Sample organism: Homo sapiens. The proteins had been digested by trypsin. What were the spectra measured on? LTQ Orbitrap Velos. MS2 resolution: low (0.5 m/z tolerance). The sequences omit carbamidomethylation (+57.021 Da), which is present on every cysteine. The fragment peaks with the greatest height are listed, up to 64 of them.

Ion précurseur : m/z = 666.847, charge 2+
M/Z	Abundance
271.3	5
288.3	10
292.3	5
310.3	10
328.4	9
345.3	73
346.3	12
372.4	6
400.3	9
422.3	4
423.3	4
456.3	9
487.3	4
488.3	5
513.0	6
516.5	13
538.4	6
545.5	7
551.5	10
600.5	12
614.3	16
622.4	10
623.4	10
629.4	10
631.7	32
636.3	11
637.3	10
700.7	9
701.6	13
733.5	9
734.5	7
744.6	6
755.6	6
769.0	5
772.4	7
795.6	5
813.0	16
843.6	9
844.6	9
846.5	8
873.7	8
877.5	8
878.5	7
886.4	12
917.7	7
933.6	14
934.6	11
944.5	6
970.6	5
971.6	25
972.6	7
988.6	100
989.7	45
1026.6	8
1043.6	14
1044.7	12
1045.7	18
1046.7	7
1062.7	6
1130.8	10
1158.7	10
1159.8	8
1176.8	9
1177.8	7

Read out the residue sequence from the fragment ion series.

Precursor: m/z 666.847; charge: 2+; neutral mass: 1331.679 Da.

We read the y series from the C-terminus, starting from water plus a proton (19.018):
y2 288.3: +269.3 = a gap that fits L/I + R (order open)
y3 345.3: +57.0 = G
y? 733.5: +388.2 = an unread stretch
y? 846.5: +113.0 = L/I
y? 933.6: +87.1 = S
y? 1062.7: +129.1 = E
y? 1176.8: +114.1 = N
End of the y ladder to MH+: 155.9 = R

b series, N-terminal residue first, counted from a proton (1.007):
b? 400.3: +399.3 = an unread stretch
b? 487.3: +87.0 = S
b? 600.5: +113.2 = L/I
b? 701.6: +101.1 = T
b? 772.4: +70.8 = A
b? 988.6: +216.2 = a gap that fits D + T, or E + S (order open)
b? 1158.7: +170.1 = a gap that fits A + V, or G + L/I (order open)
Last b ion to whole peptide (MH+, less water): 156.0 = R

b 1158.7 plus y 288.3 differs from the neutral mass plus two protons by 113.3 = L/I

From these steps alone: RNESLTA[216.2]GLR. Leu and Ile weigh the same, so both are written L.

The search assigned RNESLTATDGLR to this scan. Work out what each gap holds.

216.2: TD, 216.075 by calculation
Total: 1331.679 Da calculated, 1331.679 Da from the precursor.

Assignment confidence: almost certain
Fragment matches:
288.3,y2
328.4,y3-NH3
345.3,y3
372.4,a3
400.3,b3
487.3,b4
600.5,b5
701.6,b6
733.5,y7
744.6,a7
755.6,b7-NH3
772.4,b7
846.5,y8
933.6,y9
970.6,b9-H2O
971.6,b9-NH3
972.6,b9-NH3 iso1
988.6,b9
989.7,b9 iso1
1045.7,b10 or y10-NH3
1062.7,y10
1158.7,b11
1159.8,b11 iso1
1176.8,y11
1177.8,y11 iso1